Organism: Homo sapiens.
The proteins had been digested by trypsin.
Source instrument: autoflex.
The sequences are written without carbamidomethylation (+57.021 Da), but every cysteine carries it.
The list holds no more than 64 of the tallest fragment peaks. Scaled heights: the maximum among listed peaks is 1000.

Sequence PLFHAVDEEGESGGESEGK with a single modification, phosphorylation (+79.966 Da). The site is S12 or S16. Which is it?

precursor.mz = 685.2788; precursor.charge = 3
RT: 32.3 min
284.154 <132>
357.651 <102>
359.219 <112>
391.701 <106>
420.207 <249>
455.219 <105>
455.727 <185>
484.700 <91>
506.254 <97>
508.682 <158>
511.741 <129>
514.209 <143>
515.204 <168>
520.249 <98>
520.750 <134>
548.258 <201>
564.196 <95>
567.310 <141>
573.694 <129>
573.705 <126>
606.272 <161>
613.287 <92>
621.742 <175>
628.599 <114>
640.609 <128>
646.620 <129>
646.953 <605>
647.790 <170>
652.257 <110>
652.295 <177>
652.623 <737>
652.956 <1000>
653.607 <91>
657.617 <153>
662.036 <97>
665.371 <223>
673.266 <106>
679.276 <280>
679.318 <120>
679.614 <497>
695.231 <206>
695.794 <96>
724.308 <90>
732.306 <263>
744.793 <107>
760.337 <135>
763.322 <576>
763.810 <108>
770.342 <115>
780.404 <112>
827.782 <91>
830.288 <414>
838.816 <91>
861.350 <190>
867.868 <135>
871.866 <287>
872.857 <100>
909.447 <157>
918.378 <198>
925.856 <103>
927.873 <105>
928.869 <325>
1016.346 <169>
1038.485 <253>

A modification at S12 accounts for y4 at 420.207 and y6 at 606.272, whereas one at S16 does not. So it is S12: PLFHAVDEEGES[Phospho]GGESEGK.

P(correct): 0.98
Peak annotations:
652.956 precursor-H3PO4³⁺ M+1
652.623 precursor-H3PO4³⁺
679.614 precursor-NH3³⁺
830.288 y8
679.276 precursor-H2O³⁺
732.306 y8-H3PO4
1038.485 b9
420.207 y4
665.371 b6
695.231 y13²⁺
548.258 b10²⁺
918.378 y10-H3PO4
861.350 b16²⁺
1016.346 y10
606.272 y6
508.682 y10²⁺
909.447 b8
780.404 b7
455.219 b8²⁺
925.856 b17²⁺
695.794 y14-H3PO4²⁺
564.196 y11-H2O²⁺